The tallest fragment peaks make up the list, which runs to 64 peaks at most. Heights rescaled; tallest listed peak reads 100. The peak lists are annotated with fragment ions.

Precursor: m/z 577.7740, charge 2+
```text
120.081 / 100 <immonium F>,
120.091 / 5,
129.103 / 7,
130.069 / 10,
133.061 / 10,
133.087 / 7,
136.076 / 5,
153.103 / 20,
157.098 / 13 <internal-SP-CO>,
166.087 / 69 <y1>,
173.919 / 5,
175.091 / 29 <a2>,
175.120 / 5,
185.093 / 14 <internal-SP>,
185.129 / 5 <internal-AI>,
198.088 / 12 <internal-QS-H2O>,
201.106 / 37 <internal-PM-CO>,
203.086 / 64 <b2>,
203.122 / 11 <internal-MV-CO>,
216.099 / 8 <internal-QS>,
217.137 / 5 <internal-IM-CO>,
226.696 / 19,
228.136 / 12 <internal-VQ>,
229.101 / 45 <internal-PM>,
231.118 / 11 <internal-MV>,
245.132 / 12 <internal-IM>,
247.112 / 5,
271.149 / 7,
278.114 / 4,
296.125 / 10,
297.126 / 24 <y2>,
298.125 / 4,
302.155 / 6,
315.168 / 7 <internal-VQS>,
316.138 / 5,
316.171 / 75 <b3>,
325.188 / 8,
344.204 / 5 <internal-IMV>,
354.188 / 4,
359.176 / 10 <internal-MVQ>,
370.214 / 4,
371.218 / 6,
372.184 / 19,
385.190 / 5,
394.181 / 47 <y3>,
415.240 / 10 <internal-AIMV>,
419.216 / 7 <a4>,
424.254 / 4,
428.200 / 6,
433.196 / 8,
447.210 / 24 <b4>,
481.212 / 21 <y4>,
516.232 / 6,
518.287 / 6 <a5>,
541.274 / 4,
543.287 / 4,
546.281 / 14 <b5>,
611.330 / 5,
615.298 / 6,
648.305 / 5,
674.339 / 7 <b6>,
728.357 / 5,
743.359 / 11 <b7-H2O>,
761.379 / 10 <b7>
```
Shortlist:
1. MAIMVQSPMF (very high)
Formula: C51H83N11O13S3
Intensity explained: 76%
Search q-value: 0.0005
From protein: Poly [ADP-ribose] polymerase 1 (PARP1, P09874)
Cleavage: one end was not made by the enzyme

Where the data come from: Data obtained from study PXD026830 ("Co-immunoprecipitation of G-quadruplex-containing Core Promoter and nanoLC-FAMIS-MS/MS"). The biological source of the sample is Homo sapiens. Peptides were produced with trypsin as the protease. Spectra were acquired by HCD fragmentation; the instrument was Orbitrap Exploris 480.